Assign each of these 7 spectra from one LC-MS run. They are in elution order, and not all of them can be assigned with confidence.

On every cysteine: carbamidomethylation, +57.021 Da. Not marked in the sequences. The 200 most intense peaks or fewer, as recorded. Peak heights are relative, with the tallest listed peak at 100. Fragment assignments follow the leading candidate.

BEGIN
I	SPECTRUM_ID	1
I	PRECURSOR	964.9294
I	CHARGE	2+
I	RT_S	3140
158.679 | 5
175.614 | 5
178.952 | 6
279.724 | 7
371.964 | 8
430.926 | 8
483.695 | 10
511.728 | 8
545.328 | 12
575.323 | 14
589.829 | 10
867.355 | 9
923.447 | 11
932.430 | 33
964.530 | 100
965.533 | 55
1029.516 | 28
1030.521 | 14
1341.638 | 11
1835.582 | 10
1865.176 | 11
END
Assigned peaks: no assignments
Best candidate: unassigned

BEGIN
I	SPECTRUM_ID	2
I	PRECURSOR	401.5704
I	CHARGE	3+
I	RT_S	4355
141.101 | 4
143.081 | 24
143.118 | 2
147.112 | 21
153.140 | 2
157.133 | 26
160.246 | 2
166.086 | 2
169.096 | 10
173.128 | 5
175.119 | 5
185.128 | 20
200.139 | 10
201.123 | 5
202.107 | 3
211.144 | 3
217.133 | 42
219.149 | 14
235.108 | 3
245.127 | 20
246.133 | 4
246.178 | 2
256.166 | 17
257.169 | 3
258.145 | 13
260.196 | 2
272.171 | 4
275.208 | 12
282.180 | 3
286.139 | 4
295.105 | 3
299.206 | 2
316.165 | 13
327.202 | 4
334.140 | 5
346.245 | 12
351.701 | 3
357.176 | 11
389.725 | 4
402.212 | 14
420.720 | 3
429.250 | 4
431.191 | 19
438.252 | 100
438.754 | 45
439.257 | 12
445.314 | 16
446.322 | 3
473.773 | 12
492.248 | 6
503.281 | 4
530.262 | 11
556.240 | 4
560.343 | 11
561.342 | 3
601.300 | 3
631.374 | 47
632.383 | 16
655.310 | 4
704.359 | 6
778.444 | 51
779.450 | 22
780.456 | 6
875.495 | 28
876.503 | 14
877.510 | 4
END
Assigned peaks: no assignments
Best candidate: unassigned

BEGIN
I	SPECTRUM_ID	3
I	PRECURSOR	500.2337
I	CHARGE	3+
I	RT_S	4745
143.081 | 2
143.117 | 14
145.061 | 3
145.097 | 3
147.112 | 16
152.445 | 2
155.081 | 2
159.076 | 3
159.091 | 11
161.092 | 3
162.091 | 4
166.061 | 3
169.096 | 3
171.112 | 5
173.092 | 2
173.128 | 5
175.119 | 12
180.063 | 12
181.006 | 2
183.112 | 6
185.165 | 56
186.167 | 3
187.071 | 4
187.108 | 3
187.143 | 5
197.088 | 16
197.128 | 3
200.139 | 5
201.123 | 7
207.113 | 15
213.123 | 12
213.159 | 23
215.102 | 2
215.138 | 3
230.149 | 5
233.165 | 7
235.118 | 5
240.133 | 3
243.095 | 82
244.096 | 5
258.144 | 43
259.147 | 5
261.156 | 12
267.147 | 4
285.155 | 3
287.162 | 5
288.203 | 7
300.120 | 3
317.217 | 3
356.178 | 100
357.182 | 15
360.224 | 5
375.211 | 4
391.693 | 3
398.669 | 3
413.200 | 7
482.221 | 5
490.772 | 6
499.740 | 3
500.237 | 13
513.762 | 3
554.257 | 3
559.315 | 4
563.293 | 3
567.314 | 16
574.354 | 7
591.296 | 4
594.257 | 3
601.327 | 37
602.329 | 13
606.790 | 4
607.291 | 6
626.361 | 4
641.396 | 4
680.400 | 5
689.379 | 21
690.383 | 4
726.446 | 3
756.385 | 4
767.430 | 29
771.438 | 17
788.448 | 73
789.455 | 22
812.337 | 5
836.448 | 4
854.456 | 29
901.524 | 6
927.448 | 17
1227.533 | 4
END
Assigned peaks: no assignments
Best candidate: not identified

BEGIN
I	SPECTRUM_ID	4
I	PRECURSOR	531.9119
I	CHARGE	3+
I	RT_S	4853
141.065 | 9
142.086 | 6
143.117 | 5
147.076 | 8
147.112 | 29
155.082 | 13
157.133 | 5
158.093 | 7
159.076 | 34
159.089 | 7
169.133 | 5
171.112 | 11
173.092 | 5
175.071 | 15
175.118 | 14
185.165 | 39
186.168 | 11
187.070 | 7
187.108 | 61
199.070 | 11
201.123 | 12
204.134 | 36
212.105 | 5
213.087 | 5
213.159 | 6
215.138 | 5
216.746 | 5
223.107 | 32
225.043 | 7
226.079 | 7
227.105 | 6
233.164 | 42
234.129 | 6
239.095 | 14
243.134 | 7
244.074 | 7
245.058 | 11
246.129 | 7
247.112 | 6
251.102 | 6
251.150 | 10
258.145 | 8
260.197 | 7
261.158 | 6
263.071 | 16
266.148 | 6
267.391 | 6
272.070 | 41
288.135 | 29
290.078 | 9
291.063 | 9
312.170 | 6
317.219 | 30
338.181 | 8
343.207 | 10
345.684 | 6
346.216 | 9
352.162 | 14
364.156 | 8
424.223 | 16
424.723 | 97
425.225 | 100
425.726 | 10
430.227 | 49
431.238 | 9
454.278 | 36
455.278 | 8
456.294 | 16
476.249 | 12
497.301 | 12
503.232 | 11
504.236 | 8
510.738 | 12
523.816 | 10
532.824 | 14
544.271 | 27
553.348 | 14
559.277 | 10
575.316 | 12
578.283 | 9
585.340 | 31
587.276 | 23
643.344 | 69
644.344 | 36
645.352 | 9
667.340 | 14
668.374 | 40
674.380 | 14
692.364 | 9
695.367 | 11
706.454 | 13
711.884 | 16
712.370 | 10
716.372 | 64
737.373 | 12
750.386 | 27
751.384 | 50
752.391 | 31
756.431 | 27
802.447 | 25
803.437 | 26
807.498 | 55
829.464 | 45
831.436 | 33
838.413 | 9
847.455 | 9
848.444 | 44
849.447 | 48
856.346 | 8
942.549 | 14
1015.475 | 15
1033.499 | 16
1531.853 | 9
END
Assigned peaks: no assignments
Best candidate: no confident match

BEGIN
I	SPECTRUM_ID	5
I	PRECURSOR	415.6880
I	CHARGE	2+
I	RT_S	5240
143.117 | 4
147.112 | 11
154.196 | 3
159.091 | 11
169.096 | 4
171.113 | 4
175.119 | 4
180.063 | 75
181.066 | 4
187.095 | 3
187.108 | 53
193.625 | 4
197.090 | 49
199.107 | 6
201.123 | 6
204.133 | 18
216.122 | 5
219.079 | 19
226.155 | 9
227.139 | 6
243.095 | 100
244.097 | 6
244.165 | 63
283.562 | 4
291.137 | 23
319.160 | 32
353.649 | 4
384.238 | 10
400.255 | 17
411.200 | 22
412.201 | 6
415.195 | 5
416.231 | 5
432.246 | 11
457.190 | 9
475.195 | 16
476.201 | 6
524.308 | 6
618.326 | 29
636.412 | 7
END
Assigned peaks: no assignments
Best candidate: unidentified

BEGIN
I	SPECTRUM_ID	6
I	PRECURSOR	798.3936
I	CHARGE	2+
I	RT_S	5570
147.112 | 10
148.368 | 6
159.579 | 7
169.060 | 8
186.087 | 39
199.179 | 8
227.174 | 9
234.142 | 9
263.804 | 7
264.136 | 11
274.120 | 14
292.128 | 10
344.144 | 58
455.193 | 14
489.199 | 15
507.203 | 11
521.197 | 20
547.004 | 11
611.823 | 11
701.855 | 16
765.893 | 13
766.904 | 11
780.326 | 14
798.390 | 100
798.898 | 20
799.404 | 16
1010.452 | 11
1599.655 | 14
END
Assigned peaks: no assignments
Best candidate: no confident match

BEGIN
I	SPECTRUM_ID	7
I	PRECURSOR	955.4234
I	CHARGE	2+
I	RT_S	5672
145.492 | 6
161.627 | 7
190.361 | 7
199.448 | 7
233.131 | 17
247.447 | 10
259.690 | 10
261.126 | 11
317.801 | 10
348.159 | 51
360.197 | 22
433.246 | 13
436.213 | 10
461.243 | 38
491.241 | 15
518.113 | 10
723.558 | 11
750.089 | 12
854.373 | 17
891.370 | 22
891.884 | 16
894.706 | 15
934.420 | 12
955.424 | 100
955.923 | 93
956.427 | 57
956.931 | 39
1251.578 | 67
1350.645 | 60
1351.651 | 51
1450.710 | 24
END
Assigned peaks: no assignments
Best candidate: no peptide assigned

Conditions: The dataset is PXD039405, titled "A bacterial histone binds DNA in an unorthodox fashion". Experimental condition: organism: Bdellovibrio bacteriovorus; material: cells; extract: whole cell extract; method: Q Exactive, HCD, 120 min gradient. Proteins were digested with trypsin. The peptide ions were fragmented by HCD.